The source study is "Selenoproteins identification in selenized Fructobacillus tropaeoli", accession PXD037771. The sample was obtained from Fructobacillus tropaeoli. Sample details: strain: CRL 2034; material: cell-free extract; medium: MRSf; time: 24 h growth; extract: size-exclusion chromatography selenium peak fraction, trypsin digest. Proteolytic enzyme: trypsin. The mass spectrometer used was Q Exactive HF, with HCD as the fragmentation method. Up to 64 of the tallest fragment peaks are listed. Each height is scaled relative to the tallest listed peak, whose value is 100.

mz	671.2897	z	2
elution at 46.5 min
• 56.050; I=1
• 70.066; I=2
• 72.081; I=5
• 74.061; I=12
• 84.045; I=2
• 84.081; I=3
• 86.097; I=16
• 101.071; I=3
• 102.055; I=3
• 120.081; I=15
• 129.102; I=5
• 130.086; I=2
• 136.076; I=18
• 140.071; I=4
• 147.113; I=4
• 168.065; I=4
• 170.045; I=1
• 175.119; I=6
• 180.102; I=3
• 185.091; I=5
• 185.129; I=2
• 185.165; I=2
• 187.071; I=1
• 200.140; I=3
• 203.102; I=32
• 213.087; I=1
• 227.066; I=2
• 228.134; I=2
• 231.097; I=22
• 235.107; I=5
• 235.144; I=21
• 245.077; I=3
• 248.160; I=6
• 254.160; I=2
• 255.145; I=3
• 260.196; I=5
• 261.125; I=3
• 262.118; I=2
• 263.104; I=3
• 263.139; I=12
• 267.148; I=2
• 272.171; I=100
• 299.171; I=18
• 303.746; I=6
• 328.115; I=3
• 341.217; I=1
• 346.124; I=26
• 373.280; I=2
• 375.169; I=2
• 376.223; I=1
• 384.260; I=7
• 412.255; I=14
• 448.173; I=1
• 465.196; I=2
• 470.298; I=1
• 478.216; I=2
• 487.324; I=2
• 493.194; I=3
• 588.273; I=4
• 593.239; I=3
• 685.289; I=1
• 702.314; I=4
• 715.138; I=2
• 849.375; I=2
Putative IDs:
1) TEDFFNSNDPR (confident, 99%)
Chemical formula: C57H80N16O22
Calculated mass: 1340.5633 Da
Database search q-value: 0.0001
Organism: Fructobacillus tropaeoli
Stretches of unproven order: T1-E2, S7-D9
Peak labels: 70.066 P immonium, 74.061 a1, 84.045 E-H2O immonium, 102.055 E immonium, 120.081 F immonium, 175.119 y1, 203.102 a2, 213.087 b2-H2O, 227.066 internal-ED-H2O, 231.097 b2, 235.107 internal-DF-CO, 245.077 internal-ED, 254.160 y2-H2O, 255.145 y2-NH3, 262.118 internal-FN, 263.104 internal-DF, 272.171 y2, 328.115 b3-H2O, 346.124 b3, 465.196 a4, 493.194 b4, 588.273 y5, 685.289 y6-NH3, 702.314 y6, 849.375 y7